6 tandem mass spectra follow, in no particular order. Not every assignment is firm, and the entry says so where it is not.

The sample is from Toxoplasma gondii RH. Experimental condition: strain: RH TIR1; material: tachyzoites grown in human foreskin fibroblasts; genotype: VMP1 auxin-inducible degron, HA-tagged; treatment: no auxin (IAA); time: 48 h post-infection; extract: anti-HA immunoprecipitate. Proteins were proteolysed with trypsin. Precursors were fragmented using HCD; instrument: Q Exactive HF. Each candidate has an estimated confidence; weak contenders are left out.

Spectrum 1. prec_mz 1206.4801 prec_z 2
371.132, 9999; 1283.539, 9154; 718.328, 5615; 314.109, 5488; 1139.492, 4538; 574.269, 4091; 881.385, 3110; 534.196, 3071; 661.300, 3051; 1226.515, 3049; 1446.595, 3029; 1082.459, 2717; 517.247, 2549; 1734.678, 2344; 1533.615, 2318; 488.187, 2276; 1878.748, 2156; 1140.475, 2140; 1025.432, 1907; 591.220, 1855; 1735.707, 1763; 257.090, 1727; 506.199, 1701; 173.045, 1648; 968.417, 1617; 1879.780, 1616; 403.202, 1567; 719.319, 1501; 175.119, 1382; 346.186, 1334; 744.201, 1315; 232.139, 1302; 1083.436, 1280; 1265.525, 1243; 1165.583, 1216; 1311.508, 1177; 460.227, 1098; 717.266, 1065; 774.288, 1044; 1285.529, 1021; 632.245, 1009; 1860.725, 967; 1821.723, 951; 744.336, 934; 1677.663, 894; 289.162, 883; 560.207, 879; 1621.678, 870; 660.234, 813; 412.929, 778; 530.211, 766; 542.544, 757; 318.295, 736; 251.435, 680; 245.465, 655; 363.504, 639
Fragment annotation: y1 (175.119), y2 (232.139), y3 (289.162), y4 (346.186), y5 (403.202), y6 (460.227), y7 (517.247), y8 (574.269), y9 (661.300), y10 (718.328), y11 (881.385), y12 (968.417), y13 (1025.432), y14 (1082.459), y15 (1139.492), y16 (1226.515), y17 (1283.539), y18 (1446.595), y19 (1533.615), y21 (1677.663), y22 (1734.678), y23 (1821.723), y24 (1878.748), b4 (257.090), b5 (314.109), b6 (371.132), b7 (534.196), b8 (591.220), y17-H2O (1265.525), y24-H2O (1860.725), b9-H2O (660.234), b10-H2O (717.266), b11-H2O (774.288), a7 (506.199)
Sequences that fit: {"(+27.99)-GGGGGGYGSGGSSYGSGGGSYGSGGGGGGGR": 0.90}

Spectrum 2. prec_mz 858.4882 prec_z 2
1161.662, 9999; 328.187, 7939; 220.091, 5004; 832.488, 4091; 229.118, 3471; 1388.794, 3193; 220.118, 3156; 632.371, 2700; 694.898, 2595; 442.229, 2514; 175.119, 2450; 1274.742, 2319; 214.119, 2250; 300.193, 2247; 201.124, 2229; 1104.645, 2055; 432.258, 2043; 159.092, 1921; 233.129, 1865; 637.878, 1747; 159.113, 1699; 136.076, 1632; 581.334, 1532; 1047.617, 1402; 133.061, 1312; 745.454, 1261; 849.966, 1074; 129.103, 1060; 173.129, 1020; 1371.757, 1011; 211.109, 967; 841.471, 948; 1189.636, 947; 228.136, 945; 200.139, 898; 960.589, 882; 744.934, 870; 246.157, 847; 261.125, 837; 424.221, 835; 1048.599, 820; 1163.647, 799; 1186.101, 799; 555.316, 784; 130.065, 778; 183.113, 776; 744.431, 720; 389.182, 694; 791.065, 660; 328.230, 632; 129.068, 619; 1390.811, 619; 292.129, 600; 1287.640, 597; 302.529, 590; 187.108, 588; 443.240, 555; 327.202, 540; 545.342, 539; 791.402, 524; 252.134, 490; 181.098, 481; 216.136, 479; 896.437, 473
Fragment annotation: y1 (175.119), y2 (246.157), y4 (432.258), y5 (545.342), y6 (632.371), y7 (745.454), y8 (832.488), y9 (960.589), y10 (1047.617), y11 (1104.645), y12 (1161.662), y12²⁺ (581.334), y13 (1274.742), y13²⁺ (637.878), y14 (1388.794), y14²⁺ (694.898), y15²⁺ (744.431), b2 (229.118), b3 (328.187), b4 (442.229), b5 (555.316), b14 (1371.757), b2-H2O (211.109), b4-H2O (424.221), a2 (201.124), a3 (300.193), precursor-NH3²⁺ (849.966), internal SV-CO (159.113), internal SV (187.108), internal NL-CO (200.139), internal VN (214.119), internal SK (216.136), internal NL (228.136), internal LVN (327.202), y15²⁺ iso1 (744.934)
Sequences that fit: {"(+27.99)-SLVNLGGSKSISISVAR": 0.65, "S(+27.99)LVNLGGSKSISISVAR": 0.20}
Localization is not certain.

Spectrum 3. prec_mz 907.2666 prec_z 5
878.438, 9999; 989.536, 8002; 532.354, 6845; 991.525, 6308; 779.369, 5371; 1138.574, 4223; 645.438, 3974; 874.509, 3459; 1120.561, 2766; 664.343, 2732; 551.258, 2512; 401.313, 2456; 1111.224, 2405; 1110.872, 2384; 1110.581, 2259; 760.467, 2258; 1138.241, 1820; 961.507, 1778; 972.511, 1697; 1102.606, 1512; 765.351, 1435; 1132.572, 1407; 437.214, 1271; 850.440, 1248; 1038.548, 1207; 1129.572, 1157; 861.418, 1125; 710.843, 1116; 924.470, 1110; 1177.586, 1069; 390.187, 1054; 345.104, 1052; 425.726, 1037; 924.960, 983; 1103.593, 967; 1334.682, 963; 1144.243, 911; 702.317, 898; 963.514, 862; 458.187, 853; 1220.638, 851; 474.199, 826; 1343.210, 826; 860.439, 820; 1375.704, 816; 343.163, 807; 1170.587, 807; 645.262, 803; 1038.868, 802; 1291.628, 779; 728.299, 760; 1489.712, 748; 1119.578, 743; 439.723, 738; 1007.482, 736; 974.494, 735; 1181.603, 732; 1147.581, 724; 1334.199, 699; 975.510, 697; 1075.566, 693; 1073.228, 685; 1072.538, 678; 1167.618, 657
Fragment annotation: y8 (961.507), y24²⁺ (1334.199), y30³⁺ (1138.241), b4 (437.214), b5 (551.258), b6 (664.343), b7 (779.369), b7²⁺ (390.187), b8 (878.438), b8²⁺ (439.723), b9 (991.525), b10 (1120.561), b11 (1177.586), b12 (1291.628), b9-NH3 (974.494), a8 (850.440), internal NID (343.163), internal DND (345.104), internal LDND (458.187), internal NDIM (474.199), y30³⁺ iso1 (1138.574)
Sequences that fit: {"LGEHNIDVLEGNE(+57.02)QFINAAKIITHPNFNGNTLDNDIMLIK": 0.10, "LGEHNIDVLEGNEQFINAAKIITH(+57.02)PNFNGNTLDNDIMLIK": 0.10, "LGEHNIDVLEGNEQFINAAK(+57.02)IITHPNFNGNTLDNDIMLIK": 0.10, "something unlisted": 0.70}
Localization is not certain.

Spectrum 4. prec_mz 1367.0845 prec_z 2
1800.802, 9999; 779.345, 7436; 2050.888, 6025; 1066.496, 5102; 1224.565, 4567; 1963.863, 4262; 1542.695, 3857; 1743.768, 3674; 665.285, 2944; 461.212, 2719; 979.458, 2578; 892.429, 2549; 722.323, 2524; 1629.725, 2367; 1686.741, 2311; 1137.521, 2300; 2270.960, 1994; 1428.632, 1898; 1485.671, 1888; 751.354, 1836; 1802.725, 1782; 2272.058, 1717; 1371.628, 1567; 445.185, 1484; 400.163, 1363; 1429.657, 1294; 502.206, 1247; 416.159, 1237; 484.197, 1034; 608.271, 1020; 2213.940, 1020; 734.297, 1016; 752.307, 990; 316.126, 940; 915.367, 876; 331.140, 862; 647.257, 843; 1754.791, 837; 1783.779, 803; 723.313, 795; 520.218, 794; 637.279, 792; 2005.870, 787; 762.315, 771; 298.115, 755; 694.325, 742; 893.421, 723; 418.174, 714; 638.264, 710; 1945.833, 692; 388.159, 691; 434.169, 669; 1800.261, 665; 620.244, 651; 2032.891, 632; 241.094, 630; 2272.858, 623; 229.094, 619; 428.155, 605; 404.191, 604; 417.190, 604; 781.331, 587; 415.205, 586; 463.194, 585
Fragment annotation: y4 (404.191), y5 (461.212), y6 (608.271), y8 (722.323), y9 (779.345), y10 (892.429), y11 (979.458), y12 (1066.496), y13 (1137.521), y14 (1224.565), y15 (1371.628), y16 (1428.632), y17 (1485.671), y18 (1542.695), y19 (1629.725), y20 (1686.741), y21 (1743.768), y22 (1800.802), y23 (1963.863), y24 (2050.888), y25 (2213.940), y26 (2270.960), b4 (229.094), b5 (316.126), b6 (463.194), b7 (520.218), y9-NH3 (762.315), y22-NH3 (1783.779), y23-H2O (1945.833), y24-H2O (2032.891), b5-H2O (298.115), b6-H2O (445.185), b7-H2O (502.206), b9-H2O (752.307), b10-H2O (915.367)
Sequences that fit: {"GGGGSFGYSYGGGSGGGFSASSLGGGFGGGS(+27.99)R": 0.85, "something unlisted": 0.15}

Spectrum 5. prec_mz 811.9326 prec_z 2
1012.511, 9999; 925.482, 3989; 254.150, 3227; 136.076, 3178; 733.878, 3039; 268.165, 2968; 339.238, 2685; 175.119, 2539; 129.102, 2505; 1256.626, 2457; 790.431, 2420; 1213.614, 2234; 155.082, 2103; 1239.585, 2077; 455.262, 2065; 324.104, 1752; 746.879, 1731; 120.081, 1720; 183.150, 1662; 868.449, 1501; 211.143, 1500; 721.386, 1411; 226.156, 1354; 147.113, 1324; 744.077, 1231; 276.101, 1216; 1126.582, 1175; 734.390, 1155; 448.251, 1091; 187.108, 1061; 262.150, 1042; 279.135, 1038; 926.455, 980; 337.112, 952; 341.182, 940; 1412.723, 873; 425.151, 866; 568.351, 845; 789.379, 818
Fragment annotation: y1 (175.119), y2 (262.150), y4 (448.251), y7 (721.386), y8 (868.449), y9 (925.482), y10 (1012.511), b2 (211.143), b3 (268.165), a2 (183.150), internal PGV (254.150), internal PGVS (341.182), Imm-F (120.081)
Sequences that fit: {"LPGVSRSGFSSVSVSR via the M+1 peak": 0.90}

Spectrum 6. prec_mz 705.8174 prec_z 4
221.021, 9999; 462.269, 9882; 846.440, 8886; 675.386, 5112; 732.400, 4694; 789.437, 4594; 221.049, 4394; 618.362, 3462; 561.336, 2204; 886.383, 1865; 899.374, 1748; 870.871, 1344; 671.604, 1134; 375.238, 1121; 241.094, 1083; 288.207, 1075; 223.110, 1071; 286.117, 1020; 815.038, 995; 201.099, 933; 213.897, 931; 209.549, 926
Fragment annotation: y2 (288.207), y3 (375.238), y4 (462.269), y5 (561.336), y6 (618.362), y7 (675.386), y8 (732.400), y9 (789.437), y10 (846.440), a2 (223.110)
Sequences that fit: {"YSSSKHYSSSRSGGGGGGGGC(+57.02)GGGGGVSSLR via the M+1 peak": 0.90}